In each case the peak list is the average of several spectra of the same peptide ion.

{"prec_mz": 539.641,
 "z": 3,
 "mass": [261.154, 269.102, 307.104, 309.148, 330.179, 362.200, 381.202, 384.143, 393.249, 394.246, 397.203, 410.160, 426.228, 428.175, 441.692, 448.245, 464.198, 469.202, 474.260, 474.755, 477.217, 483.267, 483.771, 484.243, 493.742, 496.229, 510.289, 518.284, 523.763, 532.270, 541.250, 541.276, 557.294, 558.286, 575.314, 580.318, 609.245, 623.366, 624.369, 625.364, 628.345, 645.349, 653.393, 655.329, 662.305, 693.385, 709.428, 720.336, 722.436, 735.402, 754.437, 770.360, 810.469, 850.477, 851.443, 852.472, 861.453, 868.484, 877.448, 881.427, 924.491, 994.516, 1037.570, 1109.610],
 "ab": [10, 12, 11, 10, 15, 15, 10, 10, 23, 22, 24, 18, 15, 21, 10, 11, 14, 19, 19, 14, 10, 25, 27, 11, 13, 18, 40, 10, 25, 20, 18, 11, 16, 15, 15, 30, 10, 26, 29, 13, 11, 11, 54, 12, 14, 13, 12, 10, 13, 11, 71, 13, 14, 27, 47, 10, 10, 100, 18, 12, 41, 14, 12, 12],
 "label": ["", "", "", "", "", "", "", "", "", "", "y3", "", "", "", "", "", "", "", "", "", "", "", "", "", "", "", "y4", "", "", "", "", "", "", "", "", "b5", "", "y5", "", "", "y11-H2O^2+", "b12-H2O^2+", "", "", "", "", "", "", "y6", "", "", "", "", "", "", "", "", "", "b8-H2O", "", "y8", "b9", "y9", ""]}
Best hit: VIMHVIN(+0.98)SVLLSYK
Estimated confidence: highly likely
PTMs: deamidation on N7
Elemental formula: C75H125N17O20S
Monoisotopic mass: 1615.9008 Da
Bonds covered: 6 of 13
Order not fixed by the main ion series: V1-V5, N7-S8, S12-K14

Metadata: The sample comes from Zea mays. The technique used to fragment the peptides was CID.